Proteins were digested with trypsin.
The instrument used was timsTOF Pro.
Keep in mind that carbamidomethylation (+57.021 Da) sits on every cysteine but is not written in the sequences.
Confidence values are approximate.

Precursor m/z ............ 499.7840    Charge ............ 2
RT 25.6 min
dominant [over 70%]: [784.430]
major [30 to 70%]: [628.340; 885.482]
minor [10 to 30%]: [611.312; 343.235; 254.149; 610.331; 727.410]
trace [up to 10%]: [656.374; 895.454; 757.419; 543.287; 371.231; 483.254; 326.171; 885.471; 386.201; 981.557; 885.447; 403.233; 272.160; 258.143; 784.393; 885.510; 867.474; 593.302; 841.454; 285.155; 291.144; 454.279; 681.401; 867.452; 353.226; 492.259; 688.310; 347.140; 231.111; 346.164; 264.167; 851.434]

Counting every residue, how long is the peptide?
9 residues in total.

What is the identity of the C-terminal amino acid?
It is arginine (R).

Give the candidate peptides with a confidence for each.
LTGVQPLDR
P(correct): 0.99

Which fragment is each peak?
y3 403.233
y5 628.340
y6 727.410
y7 784.430
y8 885.482
b3 272.160
b4 371.231
y3-NH3 386.201
y4-NH3 483.254
y5-H2O 610.331
y5-NH3 611.312
y8-H2O 867.474
b3-H2O 254.149
a4 343.235
int(TGV) 258.143
int(GVQ) 285.155
int(PLD) 326.171

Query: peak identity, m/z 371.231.
Peak m/z 371.231 -> b4: the first 4 residues (LTGV), charge 1+.

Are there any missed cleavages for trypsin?
There are none.